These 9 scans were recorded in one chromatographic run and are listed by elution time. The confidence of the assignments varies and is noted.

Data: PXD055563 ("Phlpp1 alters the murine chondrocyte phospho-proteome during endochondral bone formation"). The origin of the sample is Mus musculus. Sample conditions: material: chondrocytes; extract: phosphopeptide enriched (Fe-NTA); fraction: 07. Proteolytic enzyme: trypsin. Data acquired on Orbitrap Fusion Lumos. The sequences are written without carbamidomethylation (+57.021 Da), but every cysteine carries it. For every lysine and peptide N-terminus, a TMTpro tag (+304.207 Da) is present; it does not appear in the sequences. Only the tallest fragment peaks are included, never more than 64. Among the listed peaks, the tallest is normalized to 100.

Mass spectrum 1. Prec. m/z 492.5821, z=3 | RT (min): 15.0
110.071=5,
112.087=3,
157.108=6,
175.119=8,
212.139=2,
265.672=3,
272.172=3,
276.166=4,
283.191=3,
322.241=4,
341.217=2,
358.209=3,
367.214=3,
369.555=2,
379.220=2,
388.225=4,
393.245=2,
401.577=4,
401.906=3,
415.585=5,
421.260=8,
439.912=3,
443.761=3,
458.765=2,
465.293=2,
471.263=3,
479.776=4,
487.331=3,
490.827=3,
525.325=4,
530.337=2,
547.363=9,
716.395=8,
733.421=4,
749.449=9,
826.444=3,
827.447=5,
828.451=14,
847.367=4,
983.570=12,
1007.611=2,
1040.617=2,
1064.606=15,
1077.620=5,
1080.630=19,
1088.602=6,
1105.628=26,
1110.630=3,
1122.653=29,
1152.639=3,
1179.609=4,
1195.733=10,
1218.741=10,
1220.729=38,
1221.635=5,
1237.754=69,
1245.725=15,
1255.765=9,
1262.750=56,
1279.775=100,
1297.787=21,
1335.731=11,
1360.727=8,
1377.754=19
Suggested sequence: S(+79.97)RS(+79.97)RPRPR - 90%
Modified residues: phosphorylation on S1 and phosphorylation on S3; Backbone bonds with an ion: 4 of 7; From protein: Serine/Arginine-related protein 53 (Rsrc1, Q9DBU6); Order not fixed by the main ion series: S1-S3, P5-R6
Peak identities: 112.087 [imm R-17], 157.108 [y1-18], 175.119 [y1], 265.672 [b2-98^2], 272.172 [y2], 341.217 [y5^2], 525.325 [y4], 530.337 [b2-98]

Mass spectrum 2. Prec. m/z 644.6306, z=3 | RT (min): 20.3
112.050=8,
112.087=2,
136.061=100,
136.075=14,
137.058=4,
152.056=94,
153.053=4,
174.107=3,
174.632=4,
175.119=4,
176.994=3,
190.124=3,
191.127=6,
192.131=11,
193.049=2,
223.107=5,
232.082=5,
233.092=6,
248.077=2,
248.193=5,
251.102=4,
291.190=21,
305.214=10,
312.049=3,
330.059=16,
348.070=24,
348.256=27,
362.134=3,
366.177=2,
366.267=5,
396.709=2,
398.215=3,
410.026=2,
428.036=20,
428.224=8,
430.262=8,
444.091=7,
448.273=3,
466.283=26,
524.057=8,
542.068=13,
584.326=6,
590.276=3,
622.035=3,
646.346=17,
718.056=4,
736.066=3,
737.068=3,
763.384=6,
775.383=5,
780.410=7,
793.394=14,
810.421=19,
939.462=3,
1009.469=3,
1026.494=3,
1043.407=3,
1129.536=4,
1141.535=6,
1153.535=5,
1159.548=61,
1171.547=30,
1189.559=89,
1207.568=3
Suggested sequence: not identified

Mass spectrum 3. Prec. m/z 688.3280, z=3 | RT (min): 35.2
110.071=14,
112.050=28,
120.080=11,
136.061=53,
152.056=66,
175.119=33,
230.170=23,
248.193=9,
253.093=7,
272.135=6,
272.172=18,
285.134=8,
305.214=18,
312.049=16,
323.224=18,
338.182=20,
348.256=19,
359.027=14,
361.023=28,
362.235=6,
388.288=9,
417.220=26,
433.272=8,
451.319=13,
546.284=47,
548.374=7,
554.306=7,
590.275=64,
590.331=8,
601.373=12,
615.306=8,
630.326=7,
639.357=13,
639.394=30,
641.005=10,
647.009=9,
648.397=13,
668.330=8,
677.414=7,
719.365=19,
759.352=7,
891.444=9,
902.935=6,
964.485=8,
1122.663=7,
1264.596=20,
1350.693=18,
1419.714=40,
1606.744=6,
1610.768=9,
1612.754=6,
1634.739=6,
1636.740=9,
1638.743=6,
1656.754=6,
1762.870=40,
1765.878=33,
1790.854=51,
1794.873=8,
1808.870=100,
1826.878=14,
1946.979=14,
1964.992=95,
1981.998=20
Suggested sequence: not identified

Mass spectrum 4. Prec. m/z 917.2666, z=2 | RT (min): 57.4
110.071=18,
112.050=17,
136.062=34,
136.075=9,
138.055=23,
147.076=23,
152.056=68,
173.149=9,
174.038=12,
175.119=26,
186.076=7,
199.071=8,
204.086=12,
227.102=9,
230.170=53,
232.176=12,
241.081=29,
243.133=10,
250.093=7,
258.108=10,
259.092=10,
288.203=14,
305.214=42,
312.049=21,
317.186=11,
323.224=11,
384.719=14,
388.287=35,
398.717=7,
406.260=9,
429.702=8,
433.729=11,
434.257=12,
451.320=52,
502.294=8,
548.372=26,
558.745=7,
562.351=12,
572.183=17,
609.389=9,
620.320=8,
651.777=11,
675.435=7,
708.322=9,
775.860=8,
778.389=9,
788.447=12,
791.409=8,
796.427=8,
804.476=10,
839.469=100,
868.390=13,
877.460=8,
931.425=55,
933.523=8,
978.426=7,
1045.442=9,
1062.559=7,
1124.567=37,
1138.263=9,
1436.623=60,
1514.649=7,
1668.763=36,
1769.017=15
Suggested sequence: unassigned

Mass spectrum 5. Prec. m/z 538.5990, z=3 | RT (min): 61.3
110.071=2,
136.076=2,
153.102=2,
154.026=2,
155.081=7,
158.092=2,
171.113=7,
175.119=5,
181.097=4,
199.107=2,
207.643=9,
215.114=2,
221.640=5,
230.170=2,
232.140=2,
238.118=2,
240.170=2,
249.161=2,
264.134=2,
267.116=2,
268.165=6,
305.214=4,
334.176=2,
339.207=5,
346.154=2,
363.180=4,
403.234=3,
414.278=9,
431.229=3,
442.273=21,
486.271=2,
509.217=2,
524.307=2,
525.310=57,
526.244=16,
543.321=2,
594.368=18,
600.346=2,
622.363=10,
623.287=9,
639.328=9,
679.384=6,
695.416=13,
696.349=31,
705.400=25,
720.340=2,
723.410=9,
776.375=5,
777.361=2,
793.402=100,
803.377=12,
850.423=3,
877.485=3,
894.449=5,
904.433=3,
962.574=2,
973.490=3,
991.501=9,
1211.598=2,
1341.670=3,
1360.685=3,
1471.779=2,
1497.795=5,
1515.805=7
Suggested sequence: not identified

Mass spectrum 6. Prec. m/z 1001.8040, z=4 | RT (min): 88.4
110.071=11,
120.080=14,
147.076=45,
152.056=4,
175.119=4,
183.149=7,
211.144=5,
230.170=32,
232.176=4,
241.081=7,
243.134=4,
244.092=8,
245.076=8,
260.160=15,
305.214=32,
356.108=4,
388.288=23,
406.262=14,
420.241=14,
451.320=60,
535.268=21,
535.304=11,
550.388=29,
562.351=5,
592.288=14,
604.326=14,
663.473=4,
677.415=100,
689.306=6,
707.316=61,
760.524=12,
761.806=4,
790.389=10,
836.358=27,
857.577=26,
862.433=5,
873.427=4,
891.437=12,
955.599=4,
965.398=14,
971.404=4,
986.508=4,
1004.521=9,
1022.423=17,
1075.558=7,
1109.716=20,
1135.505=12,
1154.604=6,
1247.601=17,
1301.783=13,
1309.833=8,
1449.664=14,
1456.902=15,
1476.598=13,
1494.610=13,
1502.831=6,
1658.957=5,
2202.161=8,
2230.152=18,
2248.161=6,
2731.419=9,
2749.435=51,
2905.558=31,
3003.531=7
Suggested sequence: unidentified

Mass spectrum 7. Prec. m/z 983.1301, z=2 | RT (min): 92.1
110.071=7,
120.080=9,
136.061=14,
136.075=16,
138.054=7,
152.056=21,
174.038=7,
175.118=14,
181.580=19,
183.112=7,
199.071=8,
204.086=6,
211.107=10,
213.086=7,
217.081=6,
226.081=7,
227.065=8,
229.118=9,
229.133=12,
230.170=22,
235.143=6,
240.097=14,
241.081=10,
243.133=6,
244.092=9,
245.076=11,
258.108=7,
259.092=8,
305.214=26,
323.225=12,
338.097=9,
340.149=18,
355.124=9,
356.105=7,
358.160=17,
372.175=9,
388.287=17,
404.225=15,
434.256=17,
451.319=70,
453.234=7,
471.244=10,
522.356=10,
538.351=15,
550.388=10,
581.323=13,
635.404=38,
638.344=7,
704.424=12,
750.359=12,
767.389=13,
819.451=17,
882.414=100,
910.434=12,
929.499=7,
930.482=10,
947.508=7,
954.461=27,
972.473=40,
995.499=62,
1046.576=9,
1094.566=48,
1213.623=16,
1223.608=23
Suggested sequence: unidentified

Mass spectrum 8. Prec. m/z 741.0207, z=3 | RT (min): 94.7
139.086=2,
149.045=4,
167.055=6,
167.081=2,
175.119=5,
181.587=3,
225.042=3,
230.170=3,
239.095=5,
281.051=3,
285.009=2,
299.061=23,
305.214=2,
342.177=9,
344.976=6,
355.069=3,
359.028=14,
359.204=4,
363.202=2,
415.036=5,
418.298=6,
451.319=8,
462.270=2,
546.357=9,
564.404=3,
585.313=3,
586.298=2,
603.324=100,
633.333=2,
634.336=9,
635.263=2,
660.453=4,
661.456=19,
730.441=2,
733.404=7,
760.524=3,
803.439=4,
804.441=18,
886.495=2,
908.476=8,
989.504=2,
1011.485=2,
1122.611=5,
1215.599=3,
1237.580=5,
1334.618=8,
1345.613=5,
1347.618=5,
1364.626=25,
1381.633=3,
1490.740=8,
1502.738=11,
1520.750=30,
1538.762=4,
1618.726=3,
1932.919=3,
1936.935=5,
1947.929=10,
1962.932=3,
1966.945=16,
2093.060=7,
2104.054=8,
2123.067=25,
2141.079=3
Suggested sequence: no peptide assigned

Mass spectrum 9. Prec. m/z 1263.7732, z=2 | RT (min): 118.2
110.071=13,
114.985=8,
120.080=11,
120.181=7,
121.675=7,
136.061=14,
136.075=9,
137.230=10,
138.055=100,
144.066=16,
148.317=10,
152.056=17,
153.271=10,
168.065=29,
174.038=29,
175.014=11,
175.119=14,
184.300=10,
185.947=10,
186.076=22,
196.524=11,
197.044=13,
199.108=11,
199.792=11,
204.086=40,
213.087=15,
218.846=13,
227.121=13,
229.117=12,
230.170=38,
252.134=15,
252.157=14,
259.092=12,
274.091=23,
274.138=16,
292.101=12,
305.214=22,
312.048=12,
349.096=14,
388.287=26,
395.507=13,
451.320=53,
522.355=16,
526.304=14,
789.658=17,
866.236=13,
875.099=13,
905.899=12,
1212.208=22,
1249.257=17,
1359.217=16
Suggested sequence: no reliable match